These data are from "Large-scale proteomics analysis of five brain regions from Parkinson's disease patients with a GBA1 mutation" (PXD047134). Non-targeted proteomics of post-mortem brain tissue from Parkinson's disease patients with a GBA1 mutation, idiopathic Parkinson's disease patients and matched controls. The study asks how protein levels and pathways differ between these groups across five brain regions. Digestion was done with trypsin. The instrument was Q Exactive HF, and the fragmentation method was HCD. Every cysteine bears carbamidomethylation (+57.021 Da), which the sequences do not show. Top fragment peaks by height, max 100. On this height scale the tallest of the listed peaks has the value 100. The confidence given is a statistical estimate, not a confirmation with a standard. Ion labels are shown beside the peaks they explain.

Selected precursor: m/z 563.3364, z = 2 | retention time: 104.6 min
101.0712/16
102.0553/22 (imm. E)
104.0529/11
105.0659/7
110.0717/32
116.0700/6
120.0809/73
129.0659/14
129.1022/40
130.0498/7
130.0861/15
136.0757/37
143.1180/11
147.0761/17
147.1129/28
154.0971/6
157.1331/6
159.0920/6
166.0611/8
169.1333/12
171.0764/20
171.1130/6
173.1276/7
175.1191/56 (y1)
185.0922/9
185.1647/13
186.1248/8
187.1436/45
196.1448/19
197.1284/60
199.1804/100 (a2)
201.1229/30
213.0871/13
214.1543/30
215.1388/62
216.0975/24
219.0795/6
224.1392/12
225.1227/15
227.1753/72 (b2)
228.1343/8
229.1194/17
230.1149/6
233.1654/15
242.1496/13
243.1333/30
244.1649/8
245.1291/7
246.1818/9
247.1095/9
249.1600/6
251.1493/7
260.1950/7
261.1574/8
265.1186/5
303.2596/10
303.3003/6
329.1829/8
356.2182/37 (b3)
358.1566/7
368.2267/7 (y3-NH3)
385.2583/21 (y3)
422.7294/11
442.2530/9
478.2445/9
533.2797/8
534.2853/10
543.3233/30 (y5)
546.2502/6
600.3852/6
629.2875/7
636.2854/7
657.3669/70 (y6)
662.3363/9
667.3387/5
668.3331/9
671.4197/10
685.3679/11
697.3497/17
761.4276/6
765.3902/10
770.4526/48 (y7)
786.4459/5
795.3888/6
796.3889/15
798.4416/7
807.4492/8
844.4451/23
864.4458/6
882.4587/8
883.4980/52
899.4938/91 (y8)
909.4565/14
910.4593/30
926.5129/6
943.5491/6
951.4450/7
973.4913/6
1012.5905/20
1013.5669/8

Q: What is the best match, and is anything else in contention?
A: ILEINGTPIR, 0.99

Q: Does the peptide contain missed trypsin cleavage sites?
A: None.

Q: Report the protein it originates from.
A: LIM domain kinase 1 (LIMK1, P53667), residues 223 to 232.

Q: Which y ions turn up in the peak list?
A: y1, y3, y5, y6, y7 and y8.

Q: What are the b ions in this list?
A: b2 and b3.